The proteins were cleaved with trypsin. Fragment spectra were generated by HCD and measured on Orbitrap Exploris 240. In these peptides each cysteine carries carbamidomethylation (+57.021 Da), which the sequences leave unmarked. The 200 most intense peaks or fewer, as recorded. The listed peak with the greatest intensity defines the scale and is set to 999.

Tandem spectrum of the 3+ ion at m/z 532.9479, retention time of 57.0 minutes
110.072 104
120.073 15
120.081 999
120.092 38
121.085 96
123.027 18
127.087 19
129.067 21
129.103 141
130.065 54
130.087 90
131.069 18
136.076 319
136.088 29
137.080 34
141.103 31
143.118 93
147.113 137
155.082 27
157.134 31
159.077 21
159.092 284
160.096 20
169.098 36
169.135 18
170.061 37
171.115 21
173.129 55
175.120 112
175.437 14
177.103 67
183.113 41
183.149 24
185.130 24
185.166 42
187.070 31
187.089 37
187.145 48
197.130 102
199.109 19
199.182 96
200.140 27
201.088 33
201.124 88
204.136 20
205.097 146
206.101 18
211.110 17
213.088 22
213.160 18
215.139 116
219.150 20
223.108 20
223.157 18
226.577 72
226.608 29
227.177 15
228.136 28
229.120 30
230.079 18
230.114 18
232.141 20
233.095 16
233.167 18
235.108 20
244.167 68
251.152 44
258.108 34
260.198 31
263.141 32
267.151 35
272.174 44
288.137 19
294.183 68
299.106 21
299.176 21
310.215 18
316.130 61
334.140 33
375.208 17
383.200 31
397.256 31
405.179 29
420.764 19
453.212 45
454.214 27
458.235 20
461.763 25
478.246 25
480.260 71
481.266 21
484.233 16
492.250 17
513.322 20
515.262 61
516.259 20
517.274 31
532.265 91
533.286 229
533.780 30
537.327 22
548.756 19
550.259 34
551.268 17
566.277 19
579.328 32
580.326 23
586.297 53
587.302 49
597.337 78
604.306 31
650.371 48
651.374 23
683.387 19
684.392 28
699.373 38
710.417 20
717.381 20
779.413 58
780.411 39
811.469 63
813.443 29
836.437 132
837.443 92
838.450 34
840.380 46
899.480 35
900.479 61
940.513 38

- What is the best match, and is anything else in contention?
  ELWEVETLAEHIK
Confidence: very strong, 99%

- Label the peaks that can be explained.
  imm(H) = 110.072; y1-H2O = 129.103; y1-NH3 = 130.087; y1 = 147.113; imm(W) = 159.092; imm(W) iso1 = 160.096; a2 = 215.139; y2 = 260.198; y3 = 397.256; y5-H2O = 579.328; y5-H2O iso1 = 580.326; y5 = 597.337; y6 = 710.417; y7 = 811.469; y8 = 940.513

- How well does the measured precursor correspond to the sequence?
  Calculation gives m/z 532.9471, hence an error of +1.5 ppm.

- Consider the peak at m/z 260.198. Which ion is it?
  You are looking at y2 at m/z 260.198, which corresponds to the last 2 residues (IK), charge 1+.

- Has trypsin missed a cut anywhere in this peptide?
  No site was missed.